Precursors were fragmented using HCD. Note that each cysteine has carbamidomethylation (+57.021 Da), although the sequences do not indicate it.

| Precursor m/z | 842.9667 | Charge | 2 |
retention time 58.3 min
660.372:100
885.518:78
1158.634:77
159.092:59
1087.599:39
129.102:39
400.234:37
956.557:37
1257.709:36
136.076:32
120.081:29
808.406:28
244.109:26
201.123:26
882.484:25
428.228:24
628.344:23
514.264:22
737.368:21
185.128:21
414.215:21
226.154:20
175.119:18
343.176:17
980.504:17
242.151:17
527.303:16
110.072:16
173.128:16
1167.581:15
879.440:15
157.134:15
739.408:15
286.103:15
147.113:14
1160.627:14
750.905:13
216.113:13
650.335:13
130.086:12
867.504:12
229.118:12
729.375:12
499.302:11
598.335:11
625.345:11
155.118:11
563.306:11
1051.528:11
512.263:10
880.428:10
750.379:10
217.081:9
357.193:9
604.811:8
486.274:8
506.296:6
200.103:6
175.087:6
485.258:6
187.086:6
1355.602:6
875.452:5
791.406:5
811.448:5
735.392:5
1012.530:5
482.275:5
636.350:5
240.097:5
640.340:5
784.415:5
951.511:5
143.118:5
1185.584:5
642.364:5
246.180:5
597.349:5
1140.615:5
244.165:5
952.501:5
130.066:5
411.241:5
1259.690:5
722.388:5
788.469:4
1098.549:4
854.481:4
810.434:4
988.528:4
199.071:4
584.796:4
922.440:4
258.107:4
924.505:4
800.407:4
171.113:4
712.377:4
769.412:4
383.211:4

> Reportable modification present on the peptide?
Modifications to report: none.

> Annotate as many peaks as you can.
147.113 y1 +K, 246.180 y2 +V, 506.296 y4 +PY, 660.372 y6 +PG, 788.469 y7 +K, 885.518 y8 +P, 956.557 y9 +A, 1087.599 y10 +M, 1158.634 y11 +A, 1257.709 y12 +V, 722.388 y13(2+) +W, 750.905 y14(2+) +G, 185.128 b2 +AL, 242.151 b3 +G, 428.228 b4 +W, 527.303 b5 +V, 598.335 b6 +A, 729.375 b7 +M, 800.407 b8 +A, 129.102 y1-H2O, 130.086 y1-NH3, 157.134 a2, 400.234 a4, 499.302 a5, 143.118 LG-CO internal, 171.113 LG internal, 216.113 GW-CO internal, 226.154 PK internal, 244.109 GW internal, 343.176 GWV internal, 357.193 LGW internal, 414.215 GWVA internal, 514.264 PGPYV internal, 136.076 immonium Y, 159.092 immonium W

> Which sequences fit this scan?
ALGWVAMAPKPGPYVK
How sure: 99%
Other possibilities: n/a